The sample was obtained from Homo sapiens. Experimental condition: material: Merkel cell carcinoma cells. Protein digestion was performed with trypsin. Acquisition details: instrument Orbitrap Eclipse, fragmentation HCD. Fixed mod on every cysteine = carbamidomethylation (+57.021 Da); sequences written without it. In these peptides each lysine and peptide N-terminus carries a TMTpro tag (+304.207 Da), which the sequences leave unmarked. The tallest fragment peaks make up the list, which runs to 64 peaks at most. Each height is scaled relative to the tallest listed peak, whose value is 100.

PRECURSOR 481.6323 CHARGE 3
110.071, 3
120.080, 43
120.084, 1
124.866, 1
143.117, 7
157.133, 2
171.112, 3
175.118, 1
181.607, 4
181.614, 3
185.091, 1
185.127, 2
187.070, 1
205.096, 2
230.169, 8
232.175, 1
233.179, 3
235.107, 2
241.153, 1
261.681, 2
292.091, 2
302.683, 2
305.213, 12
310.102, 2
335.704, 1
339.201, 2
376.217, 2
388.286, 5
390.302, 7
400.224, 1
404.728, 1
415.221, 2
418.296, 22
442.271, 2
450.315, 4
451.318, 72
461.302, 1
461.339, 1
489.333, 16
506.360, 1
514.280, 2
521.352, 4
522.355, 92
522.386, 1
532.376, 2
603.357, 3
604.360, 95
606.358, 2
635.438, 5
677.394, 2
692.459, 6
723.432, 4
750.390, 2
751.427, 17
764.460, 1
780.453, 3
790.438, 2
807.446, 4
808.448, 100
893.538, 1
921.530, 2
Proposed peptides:
  LADFGLAK (prob. 80%)
  IADFGLAK (prob. 20%)
Measured neutral mass: 1441.875 Da
Peaks accounted for (top candidate): 808.448 (b(5)); 604.360 (b(3)); 522.355 (y(2)); 451.318 (y(1)); 120.080 (imm. F); 418.296 (b(1)); 751.427 (b(4)); 489.333 (b(2)); 305.213 (cleaved tag); 390.302 (a(1)); 143.117 (internal GL-CO); 692.459 (y(4)); 635.438 (y(3)); 723.432 (a(4)); 171.112 (internal GL); 780.453 (a(5)); 921.530 (b(6)); 157.133 (internal LA-CO); 790.438 (b(5)-H2O); 261.681 (y(2) 2+); 205.096 (internal FG); 185.127 (internal LA); 187.070 (internal AD); 893.538 (a(6)); 461.339 (a(2))